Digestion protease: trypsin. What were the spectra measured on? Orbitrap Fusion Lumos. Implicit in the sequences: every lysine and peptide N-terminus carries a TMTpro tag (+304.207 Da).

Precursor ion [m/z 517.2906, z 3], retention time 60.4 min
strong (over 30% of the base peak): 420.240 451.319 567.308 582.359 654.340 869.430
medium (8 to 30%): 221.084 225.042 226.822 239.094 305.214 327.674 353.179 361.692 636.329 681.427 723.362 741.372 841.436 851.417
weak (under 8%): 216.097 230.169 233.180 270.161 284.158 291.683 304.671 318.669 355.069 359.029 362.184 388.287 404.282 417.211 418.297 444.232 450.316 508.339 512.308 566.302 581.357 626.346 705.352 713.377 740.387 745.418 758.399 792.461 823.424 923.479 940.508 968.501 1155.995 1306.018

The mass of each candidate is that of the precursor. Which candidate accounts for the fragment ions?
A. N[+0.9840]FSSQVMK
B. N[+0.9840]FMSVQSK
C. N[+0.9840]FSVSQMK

Option A. Per candidate, the matched b and y ions number 10 for A, 3 for B and 7 for C.

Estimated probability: 0.99
Peak assignments:
m/z 216.097: int(SQ)
m/z 291.683: y2^2
m/z 305.214: tag ion
m/z 420.240: b1
m/z 451.319: y1
m/z 567.308: b2
m/z 582.359: y2
m/z 626.346: a3
m/z 636.329: b3-H2O
m/z 654.340: b3
m/z 681.427: y3
m/z 713.377: a4
m/z 723.362: b4-H2O
m/z 741.372: b4
m/z 792.461: y4-NH3
m/z 841.436: a5
m/z 851.417: b5-H2O
m/z 869.430: b5
m/z 940.508: a6
m/z 968.501: b6